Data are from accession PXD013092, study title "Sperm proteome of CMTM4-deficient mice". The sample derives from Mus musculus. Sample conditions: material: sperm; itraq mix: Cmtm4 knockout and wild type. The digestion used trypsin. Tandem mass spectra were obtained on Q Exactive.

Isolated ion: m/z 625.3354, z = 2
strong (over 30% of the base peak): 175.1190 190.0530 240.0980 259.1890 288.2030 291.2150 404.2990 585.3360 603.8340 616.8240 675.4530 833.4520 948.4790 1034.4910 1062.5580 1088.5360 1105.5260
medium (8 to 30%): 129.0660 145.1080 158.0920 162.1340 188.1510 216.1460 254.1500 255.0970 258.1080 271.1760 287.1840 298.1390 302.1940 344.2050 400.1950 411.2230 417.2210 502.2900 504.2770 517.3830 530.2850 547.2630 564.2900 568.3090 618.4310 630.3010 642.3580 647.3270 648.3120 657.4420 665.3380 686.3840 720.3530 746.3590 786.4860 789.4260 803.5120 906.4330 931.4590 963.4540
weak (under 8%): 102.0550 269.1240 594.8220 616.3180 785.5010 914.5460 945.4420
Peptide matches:
1) (itraq4)-R(cit)DFTPAELR, 90%
Modified residues: an iTRAQ 4-plex tag on the N-terminus and citrullination on R1 | Cleavages seen: 6 of 8 | Protein: Membrane-associated progesterone receptor component 1 (Pgrmc1, O55022) | Residues: 71-79 | Neutral mass: 1248.656 Da | Residues the ladder does not order: P5-E7
Explained peaks:
175.1190,y(1) +R
288.2030,y(2) +L
585.3360,y(5) +PAE
686.3840,y(6) +T
833.4520,y(7) +F
948.4790,y(8) +D
302.1940,b(1) +(itraq4)-R(cit)
417.2210,b(2) +D
564.2900,b(3) +F
665.3380,b(4) +T
158.0920,y(1)-NH3
271.1760,y(2)-NH3
568.3090,y(5)-NH3
931.4590,y(8)-NH3
400.1950,b(2)-NH3
547.2630,b(3)-NH3
647.3270,b(4)-H2O
648.3120,b(4)-NH3
945.4420,b(7)-NH3
616.8240,p-NH3(2+)
298.1390,int PAE
411.2230,int PAEL
102.0550,immonium E
145.1080,whole tag